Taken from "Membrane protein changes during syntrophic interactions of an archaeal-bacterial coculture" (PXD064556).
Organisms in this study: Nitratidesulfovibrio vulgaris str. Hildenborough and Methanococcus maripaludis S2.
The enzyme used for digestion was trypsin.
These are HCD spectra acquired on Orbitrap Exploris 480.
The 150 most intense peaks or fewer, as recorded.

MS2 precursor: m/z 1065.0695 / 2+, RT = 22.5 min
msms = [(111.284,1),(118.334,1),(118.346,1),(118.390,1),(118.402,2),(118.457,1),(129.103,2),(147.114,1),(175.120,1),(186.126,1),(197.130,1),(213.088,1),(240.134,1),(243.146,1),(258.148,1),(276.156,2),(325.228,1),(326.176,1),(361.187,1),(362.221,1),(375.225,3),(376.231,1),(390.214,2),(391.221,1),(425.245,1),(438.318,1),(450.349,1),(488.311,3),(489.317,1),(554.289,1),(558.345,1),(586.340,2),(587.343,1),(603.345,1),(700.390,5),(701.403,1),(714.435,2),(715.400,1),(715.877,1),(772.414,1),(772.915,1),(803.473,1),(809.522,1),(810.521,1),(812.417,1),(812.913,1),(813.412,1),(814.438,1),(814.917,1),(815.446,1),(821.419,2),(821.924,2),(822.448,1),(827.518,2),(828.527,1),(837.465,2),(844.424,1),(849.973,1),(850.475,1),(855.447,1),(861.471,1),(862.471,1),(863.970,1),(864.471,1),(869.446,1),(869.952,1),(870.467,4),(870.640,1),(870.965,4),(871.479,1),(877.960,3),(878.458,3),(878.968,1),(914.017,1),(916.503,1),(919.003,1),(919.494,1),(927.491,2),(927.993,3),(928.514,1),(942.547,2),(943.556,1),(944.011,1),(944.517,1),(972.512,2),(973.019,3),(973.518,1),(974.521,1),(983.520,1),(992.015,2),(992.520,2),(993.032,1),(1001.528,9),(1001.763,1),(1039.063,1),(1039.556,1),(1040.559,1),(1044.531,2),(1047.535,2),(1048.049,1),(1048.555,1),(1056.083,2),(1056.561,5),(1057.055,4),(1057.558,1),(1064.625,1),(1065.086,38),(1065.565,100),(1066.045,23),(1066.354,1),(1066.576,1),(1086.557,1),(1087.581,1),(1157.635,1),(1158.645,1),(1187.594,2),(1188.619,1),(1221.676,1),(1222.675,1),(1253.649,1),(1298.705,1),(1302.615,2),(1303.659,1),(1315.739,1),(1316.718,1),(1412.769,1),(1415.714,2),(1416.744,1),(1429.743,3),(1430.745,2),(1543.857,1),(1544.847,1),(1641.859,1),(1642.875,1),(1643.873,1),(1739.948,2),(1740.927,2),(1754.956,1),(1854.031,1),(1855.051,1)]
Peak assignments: 147.114: y(1) +K, 276.156: y(2) +E, 375.225: y(3) +V, 488.311: y(4) +L, 603.345: y(5) +D, 700.390: y(6) +P, 814.438: y(7) +N, 972.512: y(9) +GT, 1086.557: y(10) +N, 1187.594: y(11) +T, 1302.615: y(12) +D, 1415.714: y(13) +L, 772.414: y(14)++ +K, 1642.875: y(15) +V, 1739.948: y(16) +P, 870.467: y(16)++, 944.011: y(17)++ +F, 186.126: b(2) +GK, 243.146: b(3) +G, 390.214: b(4) +F, 586.340: b(6) +PV, 714.435: b(7) +K, 827.518: b(8) +L, 942.547: b(9) +D, 1157.635: b(11) +TN, 1429.743: b(14) +GTN, 1641.859: b(16) +PD, 821.419: b(16)++, 877.960: b(17)++ +L, 927.491: b(18)++ +V, 992.015: b(19)++ +E, 129.103: y(1)-H2O, 258.148: y(2)-H2O, 861.471: y(16)-H2O++, 809.522: b(8)-H2O, 1298.705: b(13)-NH3, 812.417: b(16)-H2O++, 869.446: b(17)-NH3++, 983.520: b(19)-NH3++, 362.221: a(4), 558.345: a(6), 1056.083: parent-H2O++, 1056.561: parent-NH3++, 197.130: PV internal, 213.088: PD internal, 325.228: PVK internal, 425.245: PDLV internal, 554.289: PDLVE internal, 376.231: y(3) isotope, 391.221: b(4) isotope, 489.317: y(4) isotope, 587.343: b(6) isotope, 772.915: y(14)++ isotope, 810.521: b(8)-H2O isotope, 812.913: b(16)-H2O++ isotope, 813.412: b(16)-H2O++ 2nd isotope, 815.446: y(7) isotope, 821.924: b(16)++ isotope, 828.527: b(8) isotope, 869.952: b(17)-NH3++ isotope, 870.965: y(16)++ isotope, 878.458: b(17)++ isotope, 927.993: b(18)++ isotope, 943.556: b(9) isotope, 944.517: y(17)++ isotope, 973.518: y(9) isotope, 992.520: b(19)++ isotope, 1057.055: parent-NH3++ isotope, 1057.558: parent-NH3++ 2nd isotope, 1158.645: b(11) isotope, 1430.745: b(14) isotope, 1643.873: y(15) isotope
Sequence: GKGFPVKLDTNGTNPDLVEK, probability 99%
Modified residues: none
Elemental formula: C94H153N25O31
Calculated mass: 2128.1164 Da
Precursor error: +3.8 ppm
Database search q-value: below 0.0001
From protein: Radical-activating enzyme (act, Q6LZP4)
Protein positions: 119-138
Protein's organism: Methanococcus maripaludis
Order not shown by the fragments: G1-K2, G12-T13